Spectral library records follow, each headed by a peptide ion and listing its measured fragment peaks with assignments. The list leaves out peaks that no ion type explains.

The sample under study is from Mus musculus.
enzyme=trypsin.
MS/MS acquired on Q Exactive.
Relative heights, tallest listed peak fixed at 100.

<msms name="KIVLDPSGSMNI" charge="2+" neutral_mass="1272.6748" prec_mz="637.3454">
<mz_array>104.053 132.102 185.092 185.165 213.160 229.118 242.187 246.091 246.145 329.145 341.254 426.343 454.337 460.185 541.372 551.353 569.367 574.225 688.299 705.323 753.446 810.472 879.489 897.503 1010.523 1028.531 1142.580</mz_array>
<intensity_array>5 3 3 3 4 10 3 4 8 5 8 7 14 8 7 7 66 18 7 13 17 33 55 100 8 37 20</intensity_array>
<ion>"M immonium" "y1" "int(PS)" "int(IV-CO)" "int(IV)" "y2-NH3" "b2" "int(MN)" "y2" "int(PSGS)" "b3" "a4" "b4" "int(PSGSM)" "a5" "b5-H2O" "b5" "int(PSGSMN)" "y7-NH3" "y7" "b7" "b8" "b9-H2O" "b9" "b10-H2O" "b10" "b11"</ion>
</msms>
Reliability: 0.99

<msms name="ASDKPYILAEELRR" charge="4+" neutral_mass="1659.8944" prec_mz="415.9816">
<mz_array>157.134 175.119 185.129 199.181 227.175 233.129 261.124 298.213 351.699 374.208 387.217 420.575 443.759 500.301 556.315 581.833 630.359 662.318 685.358 694.401 755.424 756.403 773.427 869.486 886.508</mz_array>
<intensity_array>4 4 7 13 8 3 4 3 2 3 9 2 22 10 2 16 100 3 2 2 2 10 3 12 9</intensity_array>
<ion>"int(LA-CO)" "y1" "int(LA)" "int(IL-CO)" "int(IL)" "int(PY-CO)" "int(PY)" "int(ILA)" "y5²⁺" "int(PYI)" "y6²⁺" "y10³⁺" "y7²⁺" "y8²⁺" "y4-NH3" "y9²⁺" "y10²⁺" "b6" "y5-NH3" "y11²⁺" "y6-H2O" "y6-NH3" "y6" "y7-NH3" "y7"</ion>
</msms>
Reliability: 0.99

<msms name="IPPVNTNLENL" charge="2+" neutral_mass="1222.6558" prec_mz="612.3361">
<mz_array>86.097 102.055 132.102 183.149 211.144 228.135 229.118 246.145 308.198 311.171 357.176 407.265 408.224 521.310 623.316 708.400 718.387 719.371 736.399 849.481</mz_array>
<intensity_array>15 3 4 7 6 4 9 9 3 3 3 7 15 12 30 27 9 18 100 45</intensity_array>
<ion>"L/I immonium" "E immonium" "y1" "a2" "b2" "y2-H2O" "y2-NH3" "y2" "b3" "int(PVN)" "y3-H2O" "b4" "int(PPVN)" "b5" "int(PPVNTN)" "a7" "b7-H2O" "b7-NH3" "b7" "b8"</ion>
</msms>
Reliability: 0.99

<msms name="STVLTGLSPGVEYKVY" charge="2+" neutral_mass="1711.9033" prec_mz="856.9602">
<mz_array>136.076 171.077 189.087 201.123 215.140 254.150 270.145 288.156 292.165 314.208 341.182 355.200 383.192 391.234 409.243 421.208 502.280 520.279 541.295 546.256 572.309 654.380 674.352 701.349 954.495 1041.528 1211.631 1294.675 1312.675 1425.761</mz_array>
<intensity_array>3 4 4 2 3 6 32 9 7 3 5 3 19 5 12 3 5 12 7 18 9 8 68 5 100 45 41 10 86 12</intensity_array>
<ion>"Y immonium" "b2-H2O" "b2" "int(TV)" "int(LT)" "int(PGV)" "b3-H2O" "b3" "int(YK)" "int(TVL)" "int(SPGV)" "int(GLSP)" "int(PGVE)" "y3-H2O" "y3" "int(EYK)" "b5" "int(VEYK)" "b6-H2O" "int(PGVEY)" "y4" "b7-H2O" "int(PGVEYK)" "y5" "y8" "y9" "y11" "y12-H2O" "y12" "y13"</ion>
</msms>
Reliability: 0.99

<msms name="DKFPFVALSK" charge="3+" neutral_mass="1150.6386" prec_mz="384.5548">
<mz_array>84.082 86.097 120.082 130.086 143.118 147.113 157.134 171.113 185.129 201.124 216.134 217.133 226.119 234.145 244.129 245.128 254.150 272.162 284.197 329.218 347.229 363.201 371.229 373.186 373.226 391.196 400.256 418.266 460.254 470.235 471.222 488.250 517.335 520.294 607.319 617.303 618.286 635.318 734.384</mz_array>
<intensity_array>6 8 31 6 2 11 9 6 5 2 15 5 5 66 14 10 3 4 2 3 37 5 2 34 3 54 7 100 9 18 12 55 50 15 21 39 20 73 5</intensity_array>
<ion>"K-NH3 immonium" "L/I immonium" "F immonium" "y1-NH3" "int(VA-CO)" "y1" "int(AL-CO)" "int(VA)" "int(AL)" "y4-NH3²⁺" "a2" "int(FP-CO)" "b2-H2O" "y2" "b2" "int(FP)" "int(ALS-H2O)" "int(ALS)" "int(VAL)" "y3-H2O" "y3" "a3" "int(VALS)" "b3-H2O" "int(KFP)" "b3" "y4-H2O" "y4" "a4" "b4-H2O" "b4-NH3" "b4" "y5" "int(KFPF)" "a5" "b5-H2O" "b5-NH3" "b5" "b6"</ion>
</msms>
Reliability: 0.99